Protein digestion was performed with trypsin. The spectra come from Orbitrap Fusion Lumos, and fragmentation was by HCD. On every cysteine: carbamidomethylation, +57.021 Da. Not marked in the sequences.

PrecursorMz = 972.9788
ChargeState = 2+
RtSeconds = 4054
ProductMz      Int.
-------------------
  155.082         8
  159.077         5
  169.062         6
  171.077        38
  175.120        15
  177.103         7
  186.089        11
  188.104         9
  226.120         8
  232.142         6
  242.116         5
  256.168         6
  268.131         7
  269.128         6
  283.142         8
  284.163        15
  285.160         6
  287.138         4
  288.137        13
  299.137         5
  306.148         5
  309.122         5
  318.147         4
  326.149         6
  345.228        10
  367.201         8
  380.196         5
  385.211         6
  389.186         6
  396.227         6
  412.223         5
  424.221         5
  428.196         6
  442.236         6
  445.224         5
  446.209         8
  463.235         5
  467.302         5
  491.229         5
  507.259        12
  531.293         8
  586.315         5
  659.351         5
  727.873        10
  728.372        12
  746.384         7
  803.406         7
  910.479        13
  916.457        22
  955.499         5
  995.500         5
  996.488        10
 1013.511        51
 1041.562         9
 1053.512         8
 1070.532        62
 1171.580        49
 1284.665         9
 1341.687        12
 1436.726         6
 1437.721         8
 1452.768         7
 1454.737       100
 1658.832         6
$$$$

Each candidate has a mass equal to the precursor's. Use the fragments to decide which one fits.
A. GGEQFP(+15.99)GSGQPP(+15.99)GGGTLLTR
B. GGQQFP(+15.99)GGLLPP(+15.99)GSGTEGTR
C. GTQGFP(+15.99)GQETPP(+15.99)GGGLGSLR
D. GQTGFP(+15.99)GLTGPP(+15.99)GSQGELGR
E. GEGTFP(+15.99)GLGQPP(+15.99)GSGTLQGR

The peptide is GQTGFP(+15.99)GLTGPP(+15.99)GSQGELGR (D).

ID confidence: very likely
Peaks accounted for: 175.120 [y1], 232.142 [y2], 345.228 [y3], 531.293 [y5], 659.351 [y6], 746.384 [y7], 803.406 [y8], 916.457 [y9], 1013.511 [y10], 507.259 [y10 2+], 1070.532 [y11], 1171.580 [y12], 1284.665 [y13], 1341.687 [y14], 1454.737 [y15], 727.873 [y15 2+], 1658.832 [y17], 186.089 [b2], 287.138 [b3], 491.229 [b5], 728.372 [y7-H2O], 995.500 [y10-H2O], 996.488 [y10-NH3], 1053.512 [y11-NH3], 1436.726 [y15-H2O], 1437.721 [y15-NH3], 169.062 [b2-NH3], 269.128 [b3-H2O], 326.149 [b4-H2O], 463.235 [a5], 155.082 [int GP], 159.077 [int TG], 171.077 [int P(+15.99)G], 268.131 [int GPP(+15.99)], 284.163 [int P(+15.99)GL], 288.137 [int TGF-H2O], 306.148 [int TGF], 318.147 [int GFP(+15.99)], 385.211 [int P(+15.99)GLT], 442.236 [int P(+15.99)GLTG]